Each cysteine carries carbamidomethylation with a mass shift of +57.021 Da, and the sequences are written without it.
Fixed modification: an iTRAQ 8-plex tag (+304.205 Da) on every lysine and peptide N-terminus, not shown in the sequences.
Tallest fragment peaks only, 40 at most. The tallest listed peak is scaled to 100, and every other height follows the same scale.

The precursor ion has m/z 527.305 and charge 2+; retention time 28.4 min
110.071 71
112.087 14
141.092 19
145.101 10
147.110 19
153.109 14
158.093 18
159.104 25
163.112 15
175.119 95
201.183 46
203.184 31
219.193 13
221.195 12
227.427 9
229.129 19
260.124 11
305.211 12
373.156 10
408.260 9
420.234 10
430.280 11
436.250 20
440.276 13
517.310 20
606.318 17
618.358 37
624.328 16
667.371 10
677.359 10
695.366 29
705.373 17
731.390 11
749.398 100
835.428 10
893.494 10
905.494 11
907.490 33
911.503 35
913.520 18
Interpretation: MTSAIAR, probability 99%
Intensity explained: 38%; Cleavages seen: 5 of 6; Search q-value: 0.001; Protein: Ankyrin repeat and sterile alpha motif domain containing 3 (ANKS3, A0A452EY94); Organism: Capra hircus; Measured neutral mass: 1052.595 Da; Stretches of unproven order: I5-A6
Assigned peaks:
imm R-NH3	112.087
y1-NH3	158.093
y1	175.119
y2-NH3	229.129
internal TSA	260.124
cleaved tag	305.211
a1	408.260
y4	430.280
b1	436.250
y5	517.310
b3-H2O	606.318
y6	618.358
b3	624.328
a4	667.371
b4-H2O	677.359
b4	695.366

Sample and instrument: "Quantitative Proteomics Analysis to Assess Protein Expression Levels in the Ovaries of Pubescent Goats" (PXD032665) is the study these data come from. organism=Capra hircus. The sample: strain: Anhui white goat; material: ovary; itraq mix: prepubertal and pubertal ovaries. Protease: trypsin. Data acquired on Q Exactive HF.